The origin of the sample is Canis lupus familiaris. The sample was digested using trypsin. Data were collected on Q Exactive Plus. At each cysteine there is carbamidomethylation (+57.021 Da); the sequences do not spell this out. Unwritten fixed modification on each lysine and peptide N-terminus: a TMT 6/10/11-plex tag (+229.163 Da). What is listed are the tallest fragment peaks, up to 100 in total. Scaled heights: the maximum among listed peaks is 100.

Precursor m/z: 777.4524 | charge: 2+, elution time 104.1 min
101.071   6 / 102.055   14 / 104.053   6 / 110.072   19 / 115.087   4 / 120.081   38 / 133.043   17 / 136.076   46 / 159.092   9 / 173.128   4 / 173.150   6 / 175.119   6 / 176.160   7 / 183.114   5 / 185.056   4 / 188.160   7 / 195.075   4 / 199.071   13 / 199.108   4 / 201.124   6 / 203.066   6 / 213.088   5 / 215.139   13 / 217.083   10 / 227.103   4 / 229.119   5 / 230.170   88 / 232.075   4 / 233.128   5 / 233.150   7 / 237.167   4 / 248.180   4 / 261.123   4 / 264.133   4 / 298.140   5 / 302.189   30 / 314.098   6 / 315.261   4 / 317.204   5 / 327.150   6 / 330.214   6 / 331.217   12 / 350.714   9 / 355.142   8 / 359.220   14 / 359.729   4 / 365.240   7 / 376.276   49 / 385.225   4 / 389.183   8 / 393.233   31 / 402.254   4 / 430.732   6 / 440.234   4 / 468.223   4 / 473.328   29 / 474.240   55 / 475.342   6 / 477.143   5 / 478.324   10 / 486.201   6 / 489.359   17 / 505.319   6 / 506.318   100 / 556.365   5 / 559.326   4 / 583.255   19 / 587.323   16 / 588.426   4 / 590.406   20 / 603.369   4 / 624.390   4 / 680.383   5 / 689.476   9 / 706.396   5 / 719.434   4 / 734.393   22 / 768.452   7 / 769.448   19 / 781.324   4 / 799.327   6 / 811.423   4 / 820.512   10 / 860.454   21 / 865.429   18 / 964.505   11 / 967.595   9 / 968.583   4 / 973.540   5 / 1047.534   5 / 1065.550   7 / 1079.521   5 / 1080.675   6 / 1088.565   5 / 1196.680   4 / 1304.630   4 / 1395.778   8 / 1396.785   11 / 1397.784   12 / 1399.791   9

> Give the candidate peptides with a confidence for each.
* EDIFMVTLK (confidence 99%)

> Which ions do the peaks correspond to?
ion	m/z
y_1 +K	376.28
y_2 +L	489.36
y_3 +T	590.41
y_4 +V	689.48
y_5 +M	820.51
y_6 +F	967.60
y_7 +I	1080.68
b_2 +ED	474.24
b_3 +I	587.32
b_4 +F	734.39
b_5 +M	865.43
b_6 +V	964.51
b_7 +T	1065.55
y_5-NH3^2	402.25
b_7-H2O	1047.53
a_1	331.22
a_3	559.33
a_4	706.40
parent-H2O^2	768.45
immonium E	102.06
immonium M	104.05
immonium F	120.08
intact tag	230.17

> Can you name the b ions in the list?
b2, b3, b4, b5, b6 and b7.